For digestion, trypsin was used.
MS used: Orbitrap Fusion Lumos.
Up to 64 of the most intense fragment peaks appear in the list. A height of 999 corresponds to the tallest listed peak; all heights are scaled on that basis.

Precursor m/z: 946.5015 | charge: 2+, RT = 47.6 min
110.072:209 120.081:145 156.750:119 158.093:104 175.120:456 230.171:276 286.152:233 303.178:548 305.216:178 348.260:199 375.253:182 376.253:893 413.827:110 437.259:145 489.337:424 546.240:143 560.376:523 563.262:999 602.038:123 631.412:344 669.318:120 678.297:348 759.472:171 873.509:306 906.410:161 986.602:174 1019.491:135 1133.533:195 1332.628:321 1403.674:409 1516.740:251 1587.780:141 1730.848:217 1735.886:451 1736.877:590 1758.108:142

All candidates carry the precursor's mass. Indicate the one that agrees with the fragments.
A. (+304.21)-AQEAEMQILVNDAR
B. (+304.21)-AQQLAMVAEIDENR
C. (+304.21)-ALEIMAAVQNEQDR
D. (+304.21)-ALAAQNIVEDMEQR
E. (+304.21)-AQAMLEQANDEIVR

It is D, (+304.21)-ALAAQNIVEDMEQR. The b and y ion matches total 3 for A, 3 for B, 5 for C, 17 for D and 3 for E.

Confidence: 0.99
Marked peaks:
m/z 175.120: y1
m/z 303.178: y2
m/z 563.262: y4
m/z 678.297: y5
m/z 906.410: y7
m/z 1019.491: y8
m/z 1133.533: y9
m/z 1332.628: y11
m/z 1403.674: y12
m/z 1516.740: y13
m/z 376.253: b1
m/z 489.337: b2
m/z 560.376: b3
m/z 631.412: b4
m/z 759.472: b5
m/z 873.509: b6
m/z 986.602: b7
m/z 158.093: y1-17
m/z 286.152: y2-17
m/z 546.240: y4-17
m/z 348.260: a1
m/z 305.216: whole tag